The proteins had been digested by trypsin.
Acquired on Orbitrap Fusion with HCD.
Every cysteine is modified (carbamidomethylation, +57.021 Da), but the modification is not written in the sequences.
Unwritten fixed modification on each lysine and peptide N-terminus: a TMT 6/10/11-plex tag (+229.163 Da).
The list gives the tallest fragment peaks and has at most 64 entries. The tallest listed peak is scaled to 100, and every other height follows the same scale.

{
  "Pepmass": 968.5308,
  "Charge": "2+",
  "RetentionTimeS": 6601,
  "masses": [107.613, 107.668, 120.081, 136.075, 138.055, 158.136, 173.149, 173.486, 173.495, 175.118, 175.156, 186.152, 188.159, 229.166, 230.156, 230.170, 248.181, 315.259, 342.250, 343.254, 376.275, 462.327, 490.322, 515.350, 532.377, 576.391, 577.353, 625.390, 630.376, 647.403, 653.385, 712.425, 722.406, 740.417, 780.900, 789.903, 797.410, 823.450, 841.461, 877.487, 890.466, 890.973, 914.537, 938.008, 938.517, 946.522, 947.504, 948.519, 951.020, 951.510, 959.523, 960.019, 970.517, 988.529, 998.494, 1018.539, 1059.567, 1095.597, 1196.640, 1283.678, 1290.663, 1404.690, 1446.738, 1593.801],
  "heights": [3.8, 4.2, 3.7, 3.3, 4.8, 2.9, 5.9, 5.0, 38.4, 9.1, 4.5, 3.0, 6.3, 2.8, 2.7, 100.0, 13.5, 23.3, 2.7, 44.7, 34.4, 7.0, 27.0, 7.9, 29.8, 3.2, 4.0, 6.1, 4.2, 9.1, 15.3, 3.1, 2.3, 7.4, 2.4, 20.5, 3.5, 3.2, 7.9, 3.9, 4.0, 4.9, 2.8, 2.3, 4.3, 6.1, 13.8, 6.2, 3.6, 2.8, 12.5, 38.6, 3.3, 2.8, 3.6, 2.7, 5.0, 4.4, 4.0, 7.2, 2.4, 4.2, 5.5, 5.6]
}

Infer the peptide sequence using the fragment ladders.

In neutral form, the 2+ precursor at m/z 968.5308 has a mass of 1935.047 Da.

The y-ion series, read from the C-terminus, with a start of 19.018 (water plus a proton):
y1 376.275: +357.257 = K(+229.16)
y2 532.377: +156.102 = R
y3 647.403: +115.026 = D
y5 877.487: +230.084 = a gap that could be E + T
y6 948.519: +71.032 = A
y7 1095.597: +147.078 = F
y8 1196.640: +101.043 = T
y9 1283.678: +87.038 = S
y10 1446.738: +163.060 = Y
y11 1593.801: +147.063 = F
From the last y ion up to MH+: 342.25 = L/I with the terminal +229.16

b series read N-terminus first; origin at a proton (1.007):
b1 343.254: +342.247 = L/I with the terminal +229.16
b2 490.322: +147.068 = F
b3 653.385: +163.063 = Y
b4 740.417: +87.032 = S
b5 841.461: +101.044 = T
b6 988.529: +147.068 = F
b7 1059.567: +71.038 = A
b ion 1404.690: +345.123 = a gap, left open
Between the last b ion and the whole peptide (MH+ - H2O): 513.35 = a gap that could be K(+229.16) + R

Combined: LFYSTFA[230.084]DRK. These steps give only the mass of each gap. Mass does not tell L from I, so L stands for either.

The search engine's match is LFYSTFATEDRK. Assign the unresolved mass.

TE weighs 230.090, for the gap of 230.084.
Total: 1935.051 Da calculated, 1935.047 Da from the precursor.

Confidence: confident
Matched peaks: 120.081 [Imm-F], 136.075 [Imm-Y], 230.170 [whole tag], 315.259 [a1], 343.254 [b1], 376.275 [y1], 462.327 [a2], 490.322 [b2], 515.350 [y2-NH3], 532.377 [y2], 625.390 [a3], 630.376 [y3-NH3], 647.403 [y3], 653.385 [b3], 712.425 [a4], 722.406 [b4-H2O], 740.417 [b4], 780.900 [b11++], 797.410 [y11++], 823.450 [b5-H2O], 841.461 [b5], 877.487 [y5], 948.519 [y6], 959.523 [parent-H2O++], 960.019 [parent-NH3++], 970.517 [b6-H2O], 988.529 [b6], 1059.567 [b7], 1095.597 [y7], 1196.640 [y8], 1283.678 [y9], 1404.690 [b10], 1446.738 [y10], 1593.801 [y11]